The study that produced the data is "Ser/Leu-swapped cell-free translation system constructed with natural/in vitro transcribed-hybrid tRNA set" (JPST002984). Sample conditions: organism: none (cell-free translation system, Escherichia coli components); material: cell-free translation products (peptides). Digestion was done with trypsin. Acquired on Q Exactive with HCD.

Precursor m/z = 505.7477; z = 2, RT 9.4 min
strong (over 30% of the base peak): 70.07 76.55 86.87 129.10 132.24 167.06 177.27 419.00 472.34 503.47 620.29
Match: KFDFDELP
P(correct): 45%
Next best: anything else (prob. 55%)
Neutral mass: 1009.481 Da
Annotated peaks: 620.29 -> y5; 70.07 -> P immonium